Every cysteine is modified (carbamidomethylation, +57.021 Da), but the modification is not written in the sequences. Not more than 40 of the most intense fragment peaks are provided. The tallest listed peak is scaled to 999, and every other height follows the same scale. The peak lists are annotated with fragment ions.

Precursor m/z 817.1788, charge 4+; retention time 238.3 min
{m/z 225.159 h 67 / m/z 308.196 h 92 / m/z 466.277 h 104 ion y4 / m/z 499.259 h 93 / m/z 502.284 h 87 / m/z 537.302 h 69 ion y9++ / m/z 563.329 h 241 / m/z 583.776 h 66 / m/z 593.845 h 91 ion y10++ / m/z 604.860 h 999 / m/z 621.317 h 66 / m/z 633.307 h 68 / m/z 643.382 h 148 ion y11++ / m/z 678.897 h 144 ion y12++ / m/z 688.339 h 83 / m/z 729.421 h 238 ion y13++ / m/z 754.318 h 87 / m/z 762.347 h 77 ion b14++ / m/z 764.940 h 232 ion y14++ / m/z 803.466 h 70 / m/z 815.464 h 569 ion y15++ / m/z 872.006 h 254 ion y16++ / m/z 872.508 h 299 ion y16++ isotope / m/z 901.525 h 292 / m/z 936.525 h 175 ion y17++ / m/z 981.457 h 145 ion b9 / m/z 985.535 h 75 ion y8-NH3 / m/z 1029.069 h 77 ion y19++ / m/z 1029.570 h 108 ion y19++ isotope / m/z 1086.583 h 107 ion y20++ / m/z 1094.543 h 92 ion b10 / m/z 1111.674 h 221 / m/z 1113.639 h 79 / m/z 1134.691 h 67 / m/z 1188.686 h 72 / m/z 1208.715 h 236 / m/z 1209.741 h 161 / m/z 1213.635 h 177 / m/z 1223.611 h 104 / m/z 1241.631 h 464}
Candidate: (carb)-ALKHMDGGQIDGQEITATAVLAPWPRPPPR
Est. probability: 0.90
Molecular formula: C144H229N43O42S; Monoisotopic mass: 3264.6826 Da; Precursor error: +1.1 ppm; Share of listed intensity explained: 44%; Backbone bonds with an ion: 13 of 29; From protein: RNA-binding protein with serine-rich domain 1 (RNPS1, Q15287); Protein positions: 219-248; Species: Homo sapiens; Measured neutral mass: 3264.686 Da

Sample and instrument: Species of origin: Homo sapiens. The sample was digested using trypsin. Ions fragmented via HCD.